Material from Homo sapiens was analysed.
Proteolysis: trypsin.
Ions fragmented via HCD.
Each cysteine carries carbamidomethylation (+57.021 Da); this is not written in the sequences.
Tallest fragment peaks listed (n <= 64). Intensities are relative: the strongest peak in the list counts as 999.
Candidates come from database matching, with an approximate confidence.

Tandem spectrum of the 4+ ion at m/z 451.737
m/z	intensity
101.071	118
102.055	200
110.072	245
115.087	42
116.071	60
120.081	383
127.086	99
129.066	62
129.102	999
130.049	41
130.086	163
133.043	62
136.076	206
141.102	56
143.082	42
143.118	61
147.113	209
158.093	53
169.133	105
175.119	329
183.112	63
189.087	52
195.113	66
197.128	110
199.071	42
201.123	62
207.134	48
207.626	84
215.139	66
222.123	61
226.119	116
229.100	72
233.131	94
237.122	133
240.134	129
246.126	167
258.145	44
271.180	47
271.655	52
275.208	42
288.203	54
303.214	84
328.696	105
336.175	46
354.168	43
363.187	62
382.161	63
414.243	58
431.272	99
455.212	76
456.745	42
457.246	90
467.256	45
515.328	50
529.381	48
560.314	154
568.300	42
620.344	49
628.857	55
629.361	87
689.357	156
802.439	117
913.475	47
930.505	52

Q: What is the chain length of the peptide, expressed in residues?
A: Residue count: 14.

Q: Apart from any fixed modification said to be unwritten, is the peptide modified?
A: Yes. Reportable: oxidation on M1.

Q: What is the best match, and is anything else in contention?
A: M(ox)LEELNKQIEEQKR
P(correct): 0.99

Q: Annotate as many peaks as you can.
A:
101.071  imm. Q
102.055  imm. E
158.093  y1-NH3
175.119  y1
197.128  b2-CH4SO
207.626  y3-NH3++
233.131  a2
271.655  y4-H2O++
303.214  y2
336.175  y5-H2O++
414.243  y3-NH3
431.272  y3
455.212  b4-CH4SO
456.745  y7-H2O++
560.314  y4
568.300  b5-CH4SO
689.357  y5
802.439  y6
913.475  y7-NH3
930.505  y7

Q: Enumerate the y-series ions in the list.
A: y1, y2, y3, y4, y5, y6 and y7.

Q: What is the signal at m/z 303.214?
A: The ion observed at m/z 303.214 is y2. It represents the last 2 residues (KR), charge 1+.

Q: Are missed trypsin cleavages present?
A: 2, C-terminal to K7 and K13.

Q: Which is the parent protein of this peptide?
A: Death-inducer obliterator 1 (DIDO1, Q9BTC0), residues 1478 to 1491.